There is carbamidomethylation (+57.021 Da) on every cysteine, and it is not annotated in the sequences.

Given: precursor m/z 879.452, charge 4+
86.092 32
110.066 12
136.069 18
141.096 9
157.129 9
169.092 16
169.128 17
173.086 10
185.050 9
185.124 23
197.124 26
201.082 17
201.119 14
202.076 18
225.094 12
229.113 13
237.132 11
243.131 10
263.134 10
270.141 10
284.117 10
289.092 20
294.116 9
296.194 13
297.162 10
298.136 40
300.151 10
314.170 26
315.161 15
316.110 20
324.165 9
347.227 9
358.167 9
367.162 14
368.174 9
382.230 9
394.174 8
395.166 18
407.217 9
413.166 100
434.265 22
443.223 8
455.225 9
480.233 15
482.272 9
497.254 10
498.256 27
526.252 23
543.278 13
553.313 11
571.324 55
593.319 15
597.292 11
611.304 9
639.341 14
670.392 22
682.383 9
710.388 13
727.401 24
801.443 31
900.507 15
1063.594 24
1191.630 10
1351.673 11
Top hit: LAEVSNLPVVPAEDLIEATSDCGAYVMVHSSLK, probable
Elemental formula: C153H248N38O52S2; Intensity explained: 47%; Precursor neutral mass: 3513.779 Da
Fragment assignments: 157.129 -> a2, 185.124 -> b2, 296.194 -> int. PVV, 314.170 -> b3, 324.165 -> int. VHS, 347.227 -> y3, 358.167 -> int. EDL, 368.174 -> int. MVH, 413.166 -> int. PAED, 434.265 -> y4, 482.272 -> b5-H2O, 526.252 -> int. PAEDL, 553.313 -> y5-H2O, 571.324 -> y5, 597.292 -> b6-NH3, 639.341 -> int. PAEDLI, 670.392 -> y6, 710.388 -> b7-NH3, 727.401 -> b7, 801.443 -> y7, 900.507 -> y8, 1063.594 -> y9, 1191.630 -> y11, 1351.673 -> y12

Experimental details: Phosphoproteomic-style LC-MS/MS runs of what is probably Klebsiella pneumoniae, with peptides enriched by hydroxy acid-modified metal oxide chromatography (HAMMOC). Runs include enriched samples, a precipitate fraction and a magA-labelled sample set, each in duplicate. Enzymatic digestion was performed using trypsin.